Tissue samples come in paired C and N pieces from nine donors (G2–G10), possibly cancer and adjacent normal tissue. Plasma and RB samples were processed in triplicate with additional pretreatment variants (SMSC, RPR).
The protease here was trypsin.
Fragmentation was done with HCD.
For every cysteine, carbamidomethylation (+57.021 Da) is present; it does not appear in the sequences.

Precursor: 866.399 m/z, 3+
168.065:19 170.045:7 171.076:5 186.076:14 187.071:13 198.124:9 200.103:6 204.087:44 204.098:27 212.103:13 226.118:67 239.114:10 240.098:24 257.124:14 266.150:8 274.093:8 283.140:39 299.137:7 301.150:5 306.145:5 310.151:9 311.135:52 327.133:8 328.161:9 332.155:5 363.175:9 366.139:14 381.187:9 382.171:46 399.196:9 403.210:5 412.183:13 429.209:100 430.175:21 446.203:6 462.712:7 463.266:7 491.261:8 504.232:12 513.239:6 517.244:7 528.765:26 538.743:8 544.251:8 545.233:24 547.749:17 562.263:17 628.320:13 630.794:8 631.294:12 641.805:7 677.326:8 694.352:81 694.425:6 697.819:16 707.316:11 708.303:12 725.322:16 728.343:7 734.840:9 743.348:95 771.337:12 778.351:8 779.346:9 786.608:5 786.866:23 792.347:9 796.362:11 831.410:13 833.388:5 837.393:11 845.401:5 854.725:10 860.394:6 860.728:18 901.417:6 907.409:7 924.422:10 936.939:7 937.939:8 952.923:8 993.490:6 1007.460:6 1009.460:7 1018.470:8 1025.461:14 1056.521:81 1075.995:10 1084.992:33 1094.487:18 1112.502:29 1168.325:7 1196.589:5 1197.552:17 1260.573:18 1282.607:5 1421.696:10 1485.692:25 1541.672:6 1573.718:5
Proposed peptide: QQAAYYAQTSPQGM(ox)PQHPPAPQGQ, probability 99%
Molecular formula: C112H165N33O37S; Monoisotopic mass: 2596.1765 Da; Cleavages seen: 16 of 23; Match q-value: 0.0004; Neutral mass: 2596.175 Da
Identified fragments: {"y2": 204.098, "y3": 332.155, "y4": 429.209, "y7": 694.352, "y8": 831.410, "y10": 1056.521, "y10^2": 528.765, "y12": 1260.573, "y12^2": 630.794, "y14": 1485.692, "y14^2": 743.348, "y15^2": 786.866, "y16^2": 837.393, "y17^2": 901.417, "y18^2": 936.939, "y19^2": 1018.470, "b2": 257.124, "b3": 328.161, "b4": 399.196, "b5": 562.263, "b6": 725.322, "b7": 796.362, "b8": 924.422, "b9": 1025.461, "b10": 1112.502, "b14": 1541.672, "b20^2": 1084.992, "b22^2": 1197.552, "y2-17": 187.071, "y4-17": 412.183, "y7-17": 677.326, "y14-64": 1421.696, "y14-17^2": 734.840, "y19-18^2": 1009.460, "b2-18": 239.114, "b2-17": 240.098, "b3-18": 310.151, "b3-17": 311.135, "b4-18": 381.187, "b4-17": 382.171, "b5-18": 544.251, "b5-17": 545.233, "b6-18": 707.316, "b6-17": 708.303, "b7-18": 778.351, "b9-18": 1007.460, "b10-18": 1094.487, "b20-18^2": 1075.995, "prec-18^3": 860.394, "prec-17^3": 860.728, "int. PQ-28": 198.124, "int. QA": 200.103, "int. PQ": 226.118, "int. PPA": 266.150, "int. PQG": 283.140, "int. YY-28": 299.137, "int. AQT": 301.150, "int. AAY": 306.145, "int. YY": 327.133, "int. PQH": 363.175, "int. HPPA": 403.210, "int. PQGM(ox)": 430.175, "int. PPAPQ": 491.261, "int. PQHPPA": 628.320, "y12^2+i": 631.294}